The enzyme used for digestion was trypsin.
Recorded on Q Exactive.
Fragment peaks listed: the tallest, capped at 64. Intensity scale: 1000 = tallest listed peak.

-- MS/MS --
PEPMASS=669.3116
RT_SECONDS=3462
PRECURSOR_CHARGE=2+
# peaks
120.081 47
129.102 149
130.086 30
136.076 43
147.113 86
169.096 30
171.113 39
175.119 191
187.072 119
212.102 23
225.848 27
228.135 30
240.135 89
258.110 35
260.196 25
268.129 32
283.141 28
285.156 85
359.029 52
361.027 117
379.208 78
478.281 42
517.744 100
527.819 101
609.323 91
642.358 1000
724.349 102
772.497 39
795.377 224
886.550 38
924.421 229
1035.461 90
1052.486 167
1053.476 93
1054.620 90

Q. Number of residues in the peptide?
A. A total of 12 residues.

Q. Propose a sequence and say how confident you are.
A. EGVQEADMVGFR
Posterior probability: 0.99
Other possibilities: none in contention

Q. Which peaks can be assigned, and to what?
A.
immonium F 120.081
y1 175.119
b2 187.072
internal-VQ 228.135
internal-QE 258.110
b3-18 268.129
internal-GVQ 285.156
y3 379.208
y4 478.281
y9-18(2+) 517.744
y5 609.323
y6 724.349
y7 795.377
y8 924.421
y9-17 1035.461
y9 1052.486

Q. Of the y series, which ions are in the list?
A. y1, y3, y4, y5, y6, y7, y8 and y9.

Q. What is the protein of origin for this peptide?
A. dihydroxy-acid dehydratase (LOC101246533, A0A3Q7GK31), residues 116 to 127.